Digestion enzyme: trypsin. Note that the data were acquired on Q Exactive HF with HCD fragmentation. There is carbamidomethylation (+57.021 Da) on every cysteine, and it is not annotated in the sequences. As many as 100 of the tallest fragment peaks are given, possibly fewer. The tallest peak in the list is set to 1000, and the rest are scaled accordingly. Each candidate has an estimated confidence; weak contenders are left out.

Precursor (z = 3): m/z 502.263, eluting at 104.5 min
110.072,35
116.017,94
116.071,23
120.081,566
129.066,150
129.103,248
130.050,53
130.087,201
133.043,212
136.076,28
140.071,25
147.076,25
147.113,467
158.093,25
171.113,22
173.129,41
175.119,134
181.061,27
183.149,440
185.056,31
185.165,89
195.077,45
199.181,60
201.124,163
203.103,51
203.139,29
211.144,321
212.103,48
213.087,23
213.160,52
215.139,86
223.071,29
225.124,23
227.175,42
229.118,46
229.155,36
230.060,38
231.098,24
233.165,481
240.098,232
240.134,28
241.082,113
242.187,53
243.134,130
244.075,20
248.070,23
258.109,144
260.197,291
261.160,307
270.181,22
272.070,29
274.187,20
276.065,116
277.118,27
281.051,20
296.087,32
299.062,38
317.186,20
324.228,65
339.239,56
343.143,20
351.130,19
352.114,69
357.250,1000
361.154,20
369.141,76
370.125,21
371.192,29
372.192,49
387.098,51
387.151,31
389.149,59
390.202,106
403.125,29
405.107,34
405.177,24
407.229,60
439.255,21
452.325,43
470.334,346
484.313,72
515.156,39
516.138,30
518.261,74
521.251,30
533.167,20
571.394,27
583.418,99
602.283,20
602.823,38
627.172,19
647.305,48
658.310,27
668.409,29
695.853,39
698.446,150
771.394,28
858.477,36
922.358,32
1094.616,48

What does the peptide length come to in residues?
Number of residues: 12.

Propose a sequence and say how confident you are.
{"FLEQECDILPLK": "firm, 99%"}

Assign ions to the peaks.
F immonium = 120.081 | y1-H2O = 129.103 | y1-NH3 = 130.087 | C(cam) immonium = 133.043 | y1 = 147.113 | int LP-CO = 183.149 | int IL-CO = 199.181 | int DI-CO = 201.124 | int LP = 211.144 | int LE-CO = 215.139 | int LE-H2O = 225.124 | int IL = 227.175 | int DI = 229.118 | a2 = 233.165 | int EQ-H2O = 240.098 | y2-H2O = 242.187 | int LE = 243.134 | int CD-CO = 248.070 | int EQ = 258.109 | y2 = 260.197 | b2 = 261.160 | int CD = 276.065 | int ILP = 324.228 | y3-H2O = 339.239 | y3 = 357.250 | int EQE-H2O = 369.141 | int LEQ = 371.192 | b3-H2O = 372.192 | int ECD-H2O = 387.098 | int EQE = 387.151 | int CDI = 389.149 | b3 = 390.202 | int ECD = 405.107 | int DILP = 439.255 | y4-H2O = 452.325 | y4 = 470.334 | b4 = 518.261 | int QECD = 533.167 | y5 = 583.418 | b5 = 647.305 | y6 = 698.446 | y7 = 858.477 | b7 = 922.358

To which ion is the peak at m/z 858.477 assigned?
That's y7 at m/z 858.477, in other words the last 7 residues (CDILPLK), charge 1+.

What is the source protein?
Pulmonary surfactant-associated protein B (Sftpb, P50405), residues 94 to 105.

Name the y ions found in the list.
y1, y2, y3, y4, y5, y6 and y7.